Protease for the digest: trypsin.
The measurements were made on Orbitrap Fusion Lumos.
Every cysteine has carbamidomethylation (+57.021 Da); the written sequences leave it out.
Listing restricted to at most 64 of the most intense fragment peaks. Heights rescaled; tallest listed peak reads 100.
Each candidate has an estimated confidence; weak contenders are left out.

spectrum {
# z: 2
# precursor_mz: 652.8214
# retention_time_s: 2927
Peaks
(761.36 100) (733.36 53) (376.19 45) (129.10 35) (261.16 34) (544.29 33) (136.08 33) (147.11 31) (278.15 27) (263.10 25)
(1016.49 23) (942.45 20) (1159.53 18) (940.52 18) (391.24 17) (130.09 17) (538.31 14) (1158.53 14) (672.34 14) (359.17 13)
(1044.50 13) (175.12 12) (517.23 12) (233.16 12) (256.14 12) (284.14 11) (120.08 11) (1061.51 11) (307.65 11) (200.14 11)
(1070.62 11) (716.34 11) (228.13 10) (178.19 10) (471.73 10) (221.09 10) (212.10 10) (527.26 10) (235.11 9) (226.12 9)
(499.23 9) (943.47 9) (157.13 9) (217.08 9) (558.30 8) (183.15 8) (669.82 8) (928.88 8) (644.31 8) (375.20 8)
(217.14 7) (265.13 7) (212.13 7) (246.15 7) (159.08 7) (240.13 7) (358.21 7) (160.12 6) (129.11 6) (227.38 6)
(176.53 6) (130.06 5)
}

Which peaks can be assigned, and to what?
y1 at 147.11, y2 at 261.16, y4 at 544.29, y9 at 1061.51, b3 at 359.17, b5 at 517.23, b6++ at 307.65, b7 at 761.36, b9 at 1044.50, b10 at 1158.53, y1-H2O at 129.10, y1-NH3 at 130.09, y4-NH3 at 527.26, b5-H2O at 499.23, a7 at 733.36, a9 at 1016.49, prec-NH3++ at 644.31, imm F at 120.08, b10 isotope at 1159.53

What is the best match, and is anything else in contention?
RSDGTPFPWNK - near certain, 99%